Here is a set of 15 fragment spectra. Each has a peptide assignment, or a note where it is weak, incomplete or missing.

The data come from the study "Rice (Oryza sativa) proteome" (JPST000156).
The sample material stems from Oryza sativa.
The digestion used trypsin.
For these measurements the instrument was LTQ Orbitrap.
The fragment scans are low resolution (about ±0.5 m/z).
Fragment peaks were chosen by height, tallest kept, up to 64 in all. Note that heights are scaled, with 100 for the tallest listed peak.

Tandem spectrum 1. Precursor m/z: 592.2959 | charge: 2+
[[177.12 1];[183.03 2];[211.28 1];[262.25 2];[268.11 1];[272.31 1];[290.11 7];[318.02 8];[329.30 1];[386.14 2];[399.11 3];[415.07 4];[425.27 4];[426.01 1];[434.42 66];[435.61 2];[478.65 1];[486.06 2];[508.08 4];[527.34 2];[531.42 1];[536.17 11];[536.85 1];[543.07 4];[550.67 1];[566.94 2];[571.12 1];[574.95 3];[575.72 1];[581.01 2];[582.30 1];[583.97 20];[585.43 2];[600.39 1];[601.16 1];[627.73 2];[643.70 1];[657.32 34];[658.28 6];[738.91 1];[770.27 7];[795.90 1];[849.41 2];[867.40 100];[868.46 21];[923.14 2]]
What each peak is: no ion series assigned
Candidate peptides: no peptide assigned

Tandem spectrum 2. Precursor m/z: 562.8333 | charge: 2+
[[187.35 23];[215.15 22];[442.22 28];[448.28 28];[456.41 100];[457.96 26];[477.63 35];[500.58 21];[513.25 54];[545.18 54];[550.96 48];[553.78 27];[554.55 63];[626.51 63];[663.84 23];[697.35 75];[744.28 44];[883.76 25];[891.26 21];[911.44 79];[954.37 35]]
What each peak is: no ion series assigned
Candidate peptides: no reliable match

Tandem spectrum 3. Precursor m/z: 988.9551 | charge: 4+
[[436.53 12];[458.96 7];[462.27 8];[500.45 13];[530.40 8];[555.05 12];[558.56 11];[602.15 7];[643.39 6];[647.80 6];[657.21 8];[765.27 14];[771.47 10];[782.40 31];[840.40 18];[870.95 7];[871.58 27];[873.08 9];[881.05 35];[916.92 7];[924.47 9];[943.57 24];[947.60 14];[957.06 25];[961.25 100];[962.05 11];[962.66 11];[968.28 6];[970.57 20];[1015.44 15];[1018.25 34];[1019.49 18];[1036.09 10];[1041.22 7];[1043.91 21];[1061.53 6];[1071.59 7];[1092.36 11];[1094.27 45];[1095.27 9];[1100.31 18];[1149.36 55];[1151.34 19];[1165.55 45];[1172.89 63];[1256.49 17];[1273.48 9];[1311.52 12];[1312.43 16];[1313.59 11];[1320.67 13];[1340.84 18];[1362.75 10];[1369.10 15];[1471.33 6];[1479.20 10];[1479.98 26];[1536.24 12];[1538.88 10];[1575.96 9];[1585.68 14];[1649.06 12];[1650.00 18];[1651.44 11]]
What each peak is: no ion series assigned
Candidate peptides: unidentified

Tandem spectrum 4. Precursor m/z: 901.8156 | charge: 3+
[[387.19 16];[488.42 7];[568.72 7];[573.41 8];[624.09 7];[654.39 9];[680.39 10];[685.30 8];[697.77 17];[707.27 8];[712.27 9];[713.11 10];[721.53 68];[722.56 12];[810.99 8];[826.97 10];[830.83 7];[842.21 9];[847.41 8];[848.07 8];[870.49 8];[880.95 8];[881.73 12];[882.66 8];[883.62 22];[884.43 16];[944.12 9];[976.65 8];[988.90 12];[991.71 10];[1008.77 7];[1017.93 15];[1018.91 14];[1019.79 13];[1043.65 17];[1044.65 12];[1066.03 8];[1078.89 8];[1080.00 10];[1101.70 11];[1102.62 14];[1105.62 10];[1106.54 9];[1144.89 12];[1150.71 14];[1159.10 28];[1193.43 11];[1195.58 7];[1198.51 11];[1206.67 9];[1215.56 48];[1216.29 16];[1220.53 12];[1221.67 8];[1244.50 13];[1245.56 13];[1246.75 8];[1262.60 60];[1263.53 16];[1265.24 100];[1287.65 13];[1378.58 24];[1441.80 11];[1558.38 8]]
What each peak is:
mz,ion
1265.24,b24++
721.53,y13++
1262.60,b12+
1215.56,b23++
1159.10,b22++
1043.65,y9+
1263.53,b12+ 13C
387.19,y3+
1102.62,b21++
1245.56,y11+
1044.65,y9+ 13C
1101.70,y20-H2O++
1441.80,y13+
680.39,b13++
1206.67,b23-H2O++
944.12,b18-H2O++
1246.75,y11+ 13C
1195.58,y22++
830.83,b16++
Candidate peptides: {"LVTIGNIVHESVPVSDDEANNLIVR": "probable"}
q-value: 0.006

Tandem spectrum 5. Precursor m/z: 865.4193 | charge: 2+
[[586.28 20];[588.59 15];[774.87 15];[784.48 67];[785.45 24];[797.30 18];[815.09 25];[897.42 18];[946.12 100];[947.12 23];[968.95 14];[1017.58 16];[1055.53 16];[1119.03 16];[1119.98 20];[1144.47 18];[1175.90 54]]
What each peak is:
mz,ion
946.12,b8+
784.48,y8+
815.09,b7-H2O+
785.45,y8+ 13C
947.12,b8+ 13C
897.42,y9+
1055.53,y11+
588.59,y6+
Candidate peptides: {"[+42.0106]-MEEDQSAIPVAEGAIK": "probable"}
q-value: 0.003

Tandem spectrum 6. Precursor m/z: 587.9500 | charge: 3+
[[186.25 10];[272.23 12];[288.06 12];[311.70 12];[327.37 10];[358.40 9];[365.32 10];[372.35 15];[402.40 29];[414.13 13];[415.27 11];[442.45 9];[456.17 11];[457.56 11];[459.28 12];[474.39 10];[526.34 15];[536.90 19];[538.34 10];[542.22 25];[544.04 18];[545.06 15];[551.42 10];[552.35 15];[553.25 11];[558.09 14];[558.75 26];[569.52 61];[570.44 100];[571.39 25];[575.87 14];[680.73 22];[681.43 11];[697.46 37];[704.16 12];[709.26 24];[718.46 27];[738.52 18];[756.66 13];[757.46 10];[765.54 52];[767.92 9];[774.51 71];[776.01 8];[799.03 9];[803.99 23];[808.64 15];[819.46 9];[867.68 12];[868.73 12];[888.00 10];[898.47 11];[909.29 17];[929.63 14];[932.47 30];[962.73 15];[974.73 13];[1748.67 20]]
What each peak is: no ion series assigned
Candidate peptides: unassigned

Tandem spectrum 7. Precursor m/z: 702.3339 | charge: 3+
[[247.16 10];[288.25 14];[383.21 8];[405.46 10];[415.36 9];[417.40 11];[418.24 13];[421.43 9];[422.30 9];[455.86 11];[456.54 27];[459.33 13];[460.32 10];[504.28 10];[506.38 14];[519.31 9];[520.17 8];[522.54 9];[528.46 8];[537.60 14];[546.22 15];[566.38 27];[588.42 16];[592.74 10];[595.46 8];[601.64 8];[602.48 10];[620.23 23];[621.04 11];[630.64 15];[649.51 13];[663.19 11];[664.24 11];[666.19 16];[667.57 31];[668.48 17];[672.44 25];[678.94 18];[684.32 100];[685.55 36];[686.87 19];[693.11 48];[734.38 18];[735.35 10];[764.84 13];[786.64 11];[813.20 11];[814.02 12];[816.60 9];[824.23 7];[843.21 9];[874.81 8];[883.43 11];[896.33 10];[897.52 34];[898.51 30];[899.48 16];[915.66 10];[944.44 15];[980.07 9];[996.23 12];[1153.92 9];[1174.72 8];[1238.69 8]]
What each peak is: no ion series assigned
Candidate peptides: no reliable match

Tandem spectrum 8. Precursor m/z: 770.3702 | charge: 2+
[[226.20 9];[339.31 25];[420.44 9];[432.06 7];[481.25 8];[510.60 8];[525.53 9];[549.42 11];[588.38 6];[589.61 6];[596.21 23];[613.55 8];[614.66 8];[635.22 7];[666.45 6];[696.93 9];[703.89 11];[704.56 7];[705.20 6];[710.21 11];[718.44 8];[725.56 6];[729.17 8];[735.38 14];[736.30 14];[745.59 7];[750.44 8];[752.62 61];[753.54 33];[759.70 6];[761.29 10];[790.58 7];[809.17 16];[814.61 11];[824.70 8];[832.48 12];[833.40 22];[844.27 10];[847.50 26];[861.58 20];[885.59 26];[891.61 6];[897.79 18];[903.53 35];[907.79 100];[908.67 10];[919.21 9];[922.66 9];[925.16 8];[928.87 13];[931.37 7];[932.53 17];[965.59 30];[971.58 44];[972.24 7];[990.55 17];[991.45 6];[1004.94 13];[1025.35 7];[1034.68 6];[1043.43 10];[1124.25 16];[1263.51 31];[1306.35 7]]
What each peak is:
mz,ion
1263.51,y11+
990.55,y8+
549.42,y4+
761.29,precursor-H2O++
420.44,y3+
750.44,b7+
790.58,y6+
Candidate peptides: {"YLSGEAEQIEWSK": "probable"}
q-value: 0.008 | Species: Oryza sativa

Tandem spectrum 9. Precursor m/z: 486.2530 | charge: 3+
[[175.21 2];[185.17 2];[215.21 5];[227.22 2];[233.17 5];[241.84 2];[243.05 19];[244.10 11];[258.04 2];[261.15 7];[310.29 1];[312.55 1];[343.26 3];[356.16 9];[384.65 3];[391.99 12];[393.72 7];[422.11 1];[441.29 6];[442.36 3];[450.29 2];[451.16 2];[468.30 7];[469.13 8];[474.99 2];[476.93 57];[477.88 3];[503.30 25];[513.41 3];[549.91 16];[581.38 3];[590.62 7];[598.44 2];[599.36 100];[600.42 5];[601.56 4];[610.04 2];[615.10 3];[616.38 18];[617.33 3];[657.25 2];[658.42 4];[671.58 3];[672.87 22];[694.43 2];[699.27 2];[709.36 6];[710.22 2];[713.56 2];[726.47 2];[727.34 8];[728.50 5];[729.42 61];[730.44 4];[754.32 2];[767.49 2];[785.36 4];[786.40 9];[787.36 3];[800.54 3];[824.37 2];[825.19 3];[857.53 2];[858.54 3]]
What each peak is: no ion series assigned
Candidate peptides: unidentified

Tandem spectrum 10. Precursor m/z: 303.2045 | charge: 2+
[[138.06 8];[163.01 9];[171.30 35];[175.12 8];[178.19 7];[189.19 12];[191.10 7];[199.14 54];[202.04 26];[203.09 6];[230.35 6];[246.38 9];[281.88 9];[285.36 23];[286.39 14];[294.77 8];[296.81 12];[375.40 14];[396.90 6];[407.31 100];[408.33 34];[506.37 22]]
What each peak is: no ion series assigned
Candidate peptides: unassigned

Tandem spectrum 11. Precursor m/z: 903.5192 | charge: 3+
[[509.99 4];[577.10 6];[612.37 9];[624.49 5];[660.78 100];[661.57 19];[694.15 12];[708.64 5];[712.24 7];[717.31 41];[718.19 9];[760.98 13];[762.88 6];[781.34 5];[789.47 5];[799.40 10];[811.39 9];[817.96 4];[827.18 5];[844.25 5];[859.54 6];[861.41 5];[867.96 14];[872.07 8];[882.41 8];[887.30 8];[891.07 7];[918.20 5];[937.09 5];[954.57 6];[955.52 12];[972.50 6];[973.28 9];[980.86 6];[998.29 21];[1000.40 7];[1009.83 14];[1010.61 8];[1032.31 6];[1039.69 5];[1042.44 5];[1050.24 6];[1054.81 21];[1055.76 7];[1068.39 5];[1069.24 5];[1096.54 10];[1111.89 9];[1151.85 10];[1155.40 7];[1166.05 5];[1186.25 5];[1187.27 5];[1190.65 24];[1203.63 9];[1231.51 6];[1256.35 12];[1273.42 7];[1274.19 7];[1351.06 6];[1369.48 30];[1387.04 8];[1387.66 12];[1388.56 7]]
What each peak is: no ion series assigned
Candidate peptides: no confident match

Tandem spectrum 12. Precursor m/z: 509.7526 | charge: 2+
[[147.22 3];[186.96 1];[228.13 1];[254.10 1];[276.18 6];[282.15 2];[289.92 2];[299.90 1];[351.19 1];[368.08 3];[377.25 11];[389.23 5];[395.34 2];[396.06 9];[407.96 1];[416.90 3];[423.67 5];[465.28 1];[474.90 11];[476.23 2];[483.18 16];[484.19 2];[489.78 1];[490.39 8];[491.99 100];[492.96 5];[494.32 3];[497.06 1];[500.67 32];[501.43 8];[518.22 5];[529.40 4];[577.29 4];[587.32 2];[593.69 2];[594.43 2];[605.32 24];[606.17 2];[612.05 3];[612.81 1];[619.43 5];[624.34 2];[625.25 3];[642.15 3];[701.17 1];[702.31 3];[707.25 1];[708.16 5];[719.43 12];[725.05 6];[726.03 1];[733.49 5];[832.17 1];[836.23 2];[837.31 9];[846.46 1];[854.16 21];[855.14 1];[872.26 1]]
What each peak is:
mz,ion
500.67,precursor-H2O++
605.32,y5+
483.18,b5-H2O+
719.43,y6+
396.06,b4-H2O+
276.18,y2+
518.22,y4+
389.23,y3+
147.22,y1+
416.90,y7++
702.31,y6-NH3+
606.17,y5+ 13C
Candidate peptides: {"EGLNSELEK": "confident"}
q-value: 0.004 | Species: Oryza sativa

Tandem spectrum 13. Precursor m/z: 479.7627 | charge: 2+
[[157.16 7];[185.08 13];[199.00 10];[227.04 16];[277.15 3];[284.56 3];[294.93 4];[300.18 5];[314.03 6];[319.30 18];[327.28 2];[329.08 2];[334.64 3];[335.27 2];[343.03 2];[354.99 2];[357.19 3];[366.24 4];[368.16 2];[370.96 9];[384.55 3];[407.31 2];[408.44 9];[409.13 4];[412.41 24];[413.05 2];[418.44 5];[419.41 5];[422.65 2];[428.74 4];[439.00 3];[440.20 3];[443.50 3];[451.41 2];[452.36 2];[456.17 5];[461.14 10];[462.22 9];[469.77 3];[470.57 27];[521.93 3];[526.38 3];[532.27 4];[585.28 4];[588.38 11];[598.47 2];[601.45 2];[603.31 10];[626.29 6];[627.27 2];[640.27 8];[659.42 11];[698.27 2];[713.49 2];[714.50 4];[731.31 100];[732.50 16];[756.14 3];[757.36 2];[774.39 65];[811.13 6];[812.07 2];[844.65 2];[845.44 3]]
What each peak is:
mz,ion
774.39,y8+
470.57,precursor-H2O++
319.30,y3+
185.08,b2+
659.42,y7+
588.38,y6+
370.96,b4+
640.27,b7+
157.16,a2+
418.44,y4+
300.18,b3+
Candidate peptides: {"ALDALGVGDK": "likely"}

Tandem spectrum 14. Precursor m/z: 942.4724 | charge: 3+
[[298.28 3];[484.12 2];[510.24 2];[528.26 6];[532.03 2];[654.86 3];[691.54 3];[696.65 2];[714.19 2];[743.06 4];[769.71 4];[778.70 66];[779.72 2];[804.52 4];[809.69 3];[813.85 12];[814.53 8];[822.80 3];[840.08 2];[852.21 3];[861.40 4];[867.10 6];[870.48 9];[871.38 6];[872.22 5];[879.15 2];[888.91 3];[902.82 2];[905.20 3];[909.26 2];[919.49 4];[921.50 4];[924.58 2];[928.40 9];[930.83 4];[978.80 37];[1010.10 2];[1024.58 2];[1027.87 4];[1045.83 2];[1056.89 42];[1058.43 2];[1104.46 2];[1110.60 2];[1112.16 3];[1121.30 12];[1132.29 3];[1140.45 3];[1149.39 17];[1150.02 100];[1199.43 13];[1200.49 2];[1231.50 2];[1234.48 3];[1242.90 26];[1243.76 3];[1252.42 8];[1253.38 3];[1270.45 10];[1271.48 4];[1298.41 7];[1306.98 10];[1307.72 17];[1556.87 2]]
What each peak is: no ion series assigned
Candidate peptides: unknown

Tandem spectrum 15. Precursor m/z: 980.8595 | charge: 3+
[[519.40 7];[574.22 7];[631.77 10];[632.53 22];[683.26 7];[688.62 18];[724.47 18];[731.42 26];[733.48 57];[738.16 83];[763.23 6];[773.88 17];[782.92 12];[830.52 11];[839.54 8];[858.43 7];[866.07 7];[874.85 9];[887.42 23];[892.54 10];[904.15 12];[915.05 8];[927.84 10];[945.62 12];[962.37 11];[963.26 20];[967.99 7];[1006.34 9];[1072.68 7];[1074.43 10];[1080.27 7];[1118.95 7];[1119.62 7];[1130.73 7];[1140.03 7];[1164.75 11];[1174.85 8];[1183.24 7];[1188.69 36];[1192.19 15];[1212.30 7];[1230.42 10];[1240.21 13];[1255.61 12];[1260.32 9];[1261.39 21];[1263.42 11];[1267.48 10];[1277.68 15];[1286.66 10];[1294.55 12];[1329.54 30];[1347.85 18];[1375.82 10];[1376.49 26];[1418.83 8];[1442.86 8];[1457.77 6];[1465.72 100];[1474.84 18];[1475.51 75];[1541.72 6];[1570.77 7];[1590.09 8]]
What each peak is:
mz,ion
1465.72,y15+
738.16,b13++
1475.51,b13+
733.48,y15++
1376.49,b12+
1347.85,b26++
782.92,y16++
1255.61,y13+
1263.42,b11+
830.52,y17-H2O++
874.85,y18++
839.54,y17++
1174.85,b22-H2O++
1119.62,b21++
574.22,y6+
967.99,y20-H2O++
Candidate peptides: {"NYLQDQLLGFALVPLPDVVAAEGGTLAR": "probable"}
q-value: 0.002